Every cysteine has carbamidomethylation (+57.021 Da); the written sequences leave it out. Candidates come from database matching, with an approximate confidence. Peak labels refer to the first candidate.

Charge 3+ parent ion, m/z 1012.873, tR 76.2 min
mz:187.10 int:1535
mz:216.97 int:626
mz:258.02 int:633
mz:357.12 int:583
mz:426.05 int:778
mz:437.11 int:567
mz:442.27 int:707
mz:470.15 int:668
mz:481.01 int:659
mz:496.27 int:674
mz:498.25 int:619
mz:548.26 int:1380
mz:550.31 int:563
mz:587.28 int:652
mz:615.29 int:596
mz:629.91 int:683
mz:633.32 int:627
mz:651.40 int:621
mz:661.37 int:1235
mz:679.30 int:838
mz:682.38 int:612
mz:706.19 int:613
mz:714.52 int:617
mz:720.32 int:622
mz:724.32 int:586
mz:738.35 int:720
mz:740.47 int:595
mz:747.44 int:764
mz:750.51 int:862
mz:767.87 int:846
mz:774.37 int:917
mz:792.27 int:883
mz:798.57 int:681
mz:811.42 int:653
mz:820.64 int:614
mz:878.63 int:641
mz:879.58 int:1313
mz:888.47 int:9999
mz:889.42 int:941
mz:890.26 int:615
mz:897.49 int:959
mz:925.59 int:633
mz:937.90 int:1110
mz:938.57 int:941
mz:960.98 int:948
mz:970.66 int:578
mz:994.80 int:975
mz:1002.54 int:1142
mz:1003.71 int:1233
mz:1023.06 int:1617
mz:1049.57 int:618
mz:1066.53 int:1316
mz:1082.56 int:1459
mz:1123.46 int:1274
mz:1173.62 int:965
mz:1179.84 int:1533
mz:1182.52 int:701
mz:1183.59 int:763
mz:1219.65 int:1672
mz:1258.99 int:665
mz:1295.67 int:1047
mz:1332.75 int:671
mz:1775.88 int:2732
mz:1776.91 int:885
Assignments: 498.25 [y4]; 682.38 [y6 +LA]; 1082.56 [y10]; 1219.65 [y11 +H]; 1332.75 [y12 +L]; 767.87 [y14++ +TT]; 811.42 [y15++ +S]; 1775.88 [y17 +PG]; 888.47 [y17++]; 937.90 [y18++ +V]; 994.80 [y19++ +L]; 1023.06 [y20++ +G]; 1066.53 [y21++ +S]; 1123.46 [y22++ +L]; 1179.84 [y23++ +I]; 216.97 [b2 +ES]; 679.30 [b6]; 792.27 [b7 +I]; 1049.57 [b10 +LSG]; 879.58 [y17-H2O++]; 548.26 [b5-H2O]; 661.37 [b6-H2O]; 774.37 [b7-H2O]; 1776.91 [y17 isotope]
Proposed peptides:
1) ESSFDIILSGLVPGSTTLHSAEILAEIAR[+10.0083]	confident, 99%
Modifications: a heavy SILAC label on R29
Elemental formula: C128[13C]6H220N30[15N]4O45
Calculated monoisotopic mass: 3035.6055 Da
Intensity explained: 54%
Backbone bonds with an ion: 15 of 28
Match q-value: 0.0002
From protein: Anamorsin (CIAPIN1, Q6FI81)
Location: 57-85

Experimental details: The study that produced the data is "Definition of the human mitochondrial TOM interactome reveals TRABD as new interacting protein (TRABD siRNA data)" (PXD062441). The sample was obtained from Homo sapiens. The sample: strain: HEK293 Flp-In T-REx; material: whole cell lysate; medium: SILAC DMEM high glucose with 10% dialyzed FBS; time: 72 h after siRNA transfection; silac mix: TRABD siRNA versus non-targeting siRNA. Proteolysis: trypsin. Run on Orbitrap Ascend, fragmented with HCD. Fragment masses are of low resolution, good to about 0.5 m/z.